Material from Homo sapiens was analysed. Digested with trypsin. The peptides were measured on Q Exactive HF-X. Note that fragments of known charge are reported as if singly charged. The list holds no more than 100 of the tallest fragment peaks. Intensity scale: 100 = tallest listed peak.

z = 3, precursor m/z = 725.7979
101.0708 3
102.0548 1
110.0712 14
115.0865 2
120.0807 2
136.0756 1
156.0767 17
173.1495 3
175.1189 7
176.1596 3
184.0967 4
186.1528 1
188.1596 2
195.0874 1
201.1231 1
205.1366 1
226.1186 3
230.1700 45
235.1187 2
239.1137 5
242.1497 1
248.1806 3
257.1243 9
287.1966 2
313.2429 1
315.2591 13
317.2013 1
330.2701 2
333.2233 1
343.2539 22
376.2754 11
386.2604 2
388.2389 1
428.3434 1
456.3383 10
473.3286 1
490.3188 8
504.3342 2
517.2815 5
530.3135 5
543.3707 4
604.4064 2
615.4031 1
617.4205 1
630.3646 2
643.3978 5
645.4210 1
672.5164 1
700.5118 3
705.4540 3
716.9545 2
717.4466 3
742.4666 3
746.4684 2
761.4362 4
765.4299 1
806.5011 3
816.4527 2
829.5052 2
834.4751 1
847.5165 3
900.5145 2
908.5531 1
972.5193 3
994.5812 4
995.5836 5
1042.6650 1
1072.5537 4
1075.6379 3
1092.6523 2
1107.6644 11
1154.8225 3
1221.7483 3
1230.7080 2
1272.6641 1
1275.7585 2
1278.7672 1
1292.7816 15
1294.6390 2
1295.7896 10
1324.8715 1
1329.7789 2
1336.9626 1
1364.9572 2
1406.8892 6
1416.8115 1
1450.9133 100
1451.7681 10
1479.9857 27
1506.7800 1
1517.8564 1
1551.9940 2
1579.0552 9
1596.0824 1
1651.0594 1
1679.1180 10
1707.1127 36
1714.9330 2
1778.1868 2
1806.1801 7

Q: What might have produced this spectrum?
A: (tmt)-LK(tmt)PK(tmt)PIDVQVITH [high, 99%]

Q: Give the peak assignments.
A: 156.08 is y1; 257.12 is y2; 343.25 is b1; 700.51 is b2; 1154.82 is b4; 1364.96 is b6; 1479.99 is b7; 1579.06 is b8; 1707.11 is b9; 1806.18 is b10; 239.11 is y2-H2O; 908.55 is y12-NH3²⁺; 315.26 is a1; 672.52 is a2; 1336.96 is a6; 1679.12 is a9; 1778.19 is a10; 101.07 is Q immonium; 110.07 is H immonium; 230.17 is cleaved tag

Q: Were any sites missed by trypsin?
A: Zero missed sites.